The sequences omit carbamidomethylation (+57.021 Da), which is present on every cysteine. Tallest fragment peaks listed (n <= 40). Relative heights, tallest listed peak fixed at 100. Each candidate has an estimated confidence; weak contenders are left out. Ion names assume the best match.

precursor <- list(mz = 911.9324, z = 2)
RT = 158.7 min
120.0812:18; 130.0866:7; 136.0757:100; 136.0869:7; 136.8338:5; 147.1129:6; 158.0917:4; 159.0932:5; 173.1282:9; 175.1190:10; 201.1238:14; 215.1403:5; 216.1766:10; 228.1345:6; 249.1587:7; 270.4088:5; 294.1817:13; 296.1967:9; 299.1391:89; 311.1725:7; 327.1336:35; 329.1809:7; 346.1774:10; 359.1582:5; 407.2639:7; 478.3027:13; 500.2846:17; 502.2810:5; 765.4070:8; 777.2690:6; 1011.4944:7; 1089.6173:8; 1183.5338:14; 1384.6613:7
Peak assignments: immonium F = 120.0812; y1-NH3 = 130.0866; immonium Y = 136.0757; y1 = 147.1129; internal-LS-CO = 173.1282; internal-LS = 201.1238; y2 = 294.1817; a2 = 299.1391; b2 = 327.1336; internal-SAEA = 359.1582; y3 = 407.2639; y4 = 478.3027; y7 = 765.4070; y9 = 1011.4944; y11 = 1183.5338
First choice: YYLSLGDMDSAEALFK, probability 0.99
Modifications: none
Precursor error: +0.4 ppm
Cleavages seen: 8 of 15
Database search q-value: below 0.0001
Taxon: Proteus mirabilis
Neutral mass: 1821.850 Da

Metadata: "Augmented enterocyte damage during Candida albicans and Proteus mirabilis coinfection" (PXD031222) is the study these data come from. Species listed for the study: Candida albicans and Proteus mirabilis HI4320. Sample conditions: strain: HI4320; medium: KBM cell culture medium; treatment: none (unconditioned medium); time: 5 h. Digest: trypsin. Spectra were acquired on Q Exactive HF.